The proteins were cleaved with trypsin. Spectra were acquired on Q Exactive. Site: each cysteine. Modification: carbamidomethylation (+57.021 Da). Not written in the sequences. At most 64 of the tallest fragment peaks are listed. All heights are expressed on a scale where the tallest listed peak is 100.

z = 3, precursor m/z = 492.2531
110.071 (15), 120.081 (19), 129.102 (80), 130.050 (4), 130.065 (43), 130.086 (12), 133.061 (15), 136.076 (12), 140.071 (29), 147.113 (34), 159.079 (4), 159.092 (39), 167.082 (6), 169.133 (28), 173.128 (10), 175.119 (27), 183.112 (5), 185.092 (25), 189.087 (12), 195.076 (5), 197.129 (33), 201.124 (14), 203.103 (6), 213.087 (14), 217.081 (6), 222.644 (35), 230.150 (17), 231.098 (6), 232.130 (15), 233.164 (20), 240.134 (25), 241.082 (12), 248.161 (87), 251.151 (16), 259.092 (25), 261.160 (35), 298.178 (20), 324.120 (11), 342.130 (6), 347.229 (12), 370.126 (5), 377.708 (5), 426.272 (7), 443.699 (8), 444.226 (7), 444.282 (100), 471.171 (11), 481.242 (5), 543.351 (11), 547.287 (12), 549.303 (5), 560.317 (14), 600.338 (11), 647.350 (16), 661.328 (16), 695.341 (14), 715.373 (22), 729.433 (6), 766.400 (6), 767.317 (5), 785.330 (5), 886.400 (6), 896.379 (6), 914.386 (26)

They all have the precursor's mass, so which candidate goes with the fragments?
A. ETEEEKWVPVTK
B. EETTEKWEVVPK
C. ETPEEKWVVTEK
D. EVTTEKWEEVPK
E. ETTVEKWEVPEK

A

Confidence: 99%
Annotated peaks: y1 147.11, y2 248.16, y3 347.23, y4 444.28, y4^2+ 222.64, y5 543.35, y6 729.43, b2 231.10, y1-18 129.10, y1-17 130.09, y2-18 230.15, y4-18 426.27, y9-18^2+ 549.30, b2-18 213.09, b3-18 342.13, b4-18 471.17, b7-18 914.39, a2 203.10, internal PVT 298.18, internal EKW 444.23, Imm-W 159.09